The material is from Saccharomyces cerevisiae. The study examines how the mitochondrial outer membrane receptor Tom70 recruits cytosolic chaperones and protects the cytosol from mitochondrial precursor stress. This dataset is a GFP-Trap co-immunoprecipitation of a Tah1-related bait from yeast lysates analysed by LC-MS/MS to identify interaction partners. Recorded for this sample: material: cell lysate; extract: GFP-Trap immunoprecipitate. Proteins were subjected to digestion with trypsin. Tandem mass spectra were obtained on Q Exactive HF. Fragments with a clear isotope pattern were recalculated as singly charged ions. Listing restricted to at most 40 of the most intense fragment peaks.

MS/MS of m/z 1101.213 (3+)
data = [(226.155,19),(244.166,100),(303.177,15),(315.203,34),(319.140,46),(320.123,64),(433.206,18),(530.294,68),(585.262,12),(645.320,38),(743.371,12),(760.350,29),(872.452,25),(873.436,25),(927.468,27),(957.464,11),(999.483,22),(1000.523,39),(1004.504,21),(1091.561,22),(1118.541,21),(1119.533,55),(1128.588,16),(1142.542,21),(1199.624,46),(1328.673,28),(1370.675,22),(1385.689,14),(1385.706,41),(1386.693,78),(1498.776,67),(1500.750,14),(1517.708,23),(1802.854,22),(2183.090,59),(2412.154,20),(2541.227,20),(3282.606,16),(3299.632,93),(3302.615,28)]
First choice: N(+0.98)GFIQSLKDDPSQ(+0.98)SANVLGEAQKLNDSQAPK - uncertain, 45%; or NGFIQ(+0.98)SLKDDPSQSANVLGEAQKLNDSQAPK with an M+1 precursor - outside chance, 35%; or N(+0.98)GFIQSLKDDPSQSAN(+0.98)VLGEAQKLNDSQAPK - outside chance, 15%
From protein: Immunoglobulin G-binding protein A (spa, P38507)
Protein positions: 62-92
Taxon: Staphylococcus aureus
Precursor neutral mass: 3300.617 Da
Marked peaks under the best match: 226.155 y2-H2O, 244.166 y2, 315.203 y3, 320.123 b3, 433.206 b4, 530.294 y5, 645.320 y6, 743.371 b7-H2O, 760.350 b14^2+, 872.452 y8, 1000.523 y9, 1004.504 b9, 1119.533 b10, 1128.588 y10, 1142.542 b22-H2O^2+, 1199.624 y11, 1328.673 y12, 1385.706 y13, 1386.693 b26^2+, 1498.776 y14, 2183.090 y21, 2412.154 b23-H2O, 2541.227 y24